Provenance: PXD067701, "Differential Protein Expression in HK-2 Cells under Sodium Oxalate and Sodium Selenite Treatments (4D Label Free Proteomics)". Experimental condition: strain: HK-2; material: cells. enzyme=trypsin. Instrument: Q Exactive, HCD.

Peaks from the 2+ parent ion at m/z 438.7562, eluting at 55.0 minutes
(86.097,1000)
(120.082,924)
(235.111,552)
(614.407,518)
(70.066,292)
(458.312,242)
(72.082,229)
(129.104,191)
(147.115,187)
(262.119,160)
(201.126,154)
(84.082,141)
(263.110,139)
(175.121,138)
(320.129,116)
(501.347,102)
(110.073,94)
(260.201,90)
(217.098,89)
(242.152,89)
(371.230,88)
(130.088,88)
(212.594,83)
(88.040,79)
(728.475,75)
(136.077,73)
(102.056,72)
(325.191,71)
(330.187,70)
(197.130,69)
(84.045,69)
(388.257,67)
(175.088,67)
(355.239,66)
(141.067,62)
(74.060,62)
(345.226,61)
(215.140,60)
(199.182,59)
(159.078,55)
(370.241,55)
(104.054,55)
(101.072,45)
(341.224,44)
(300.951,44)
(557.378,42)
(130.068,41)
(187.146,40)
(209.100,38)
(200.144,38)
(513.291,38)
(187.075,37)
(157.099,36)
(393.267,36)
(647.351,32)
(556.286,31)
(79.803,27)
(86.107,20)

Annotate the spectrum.
y1 +R	175.12
y3 +AV	345.23
y4 +L	458.31
y5 +V	557.38
y6 +G	614.41
b2 +DF	263.11
b3 +G	320.13
a1	88.04
a2	235.11
int GV-CO	129.10
int GV	157.10
int GVLA	341.22
imm. V	72.08
imm. L/I	86.10
imm. F	120.08

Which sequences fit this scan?
1. DFGVLAVR (confident)

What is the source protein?
E3 ubiquitin-protein ligase RNF213 (RNF213, Q63HN8), residues 1174 to 1181.

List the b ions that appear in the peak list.
b2 and b3.

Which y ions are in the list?
y1, y3, y4, y5 and y6.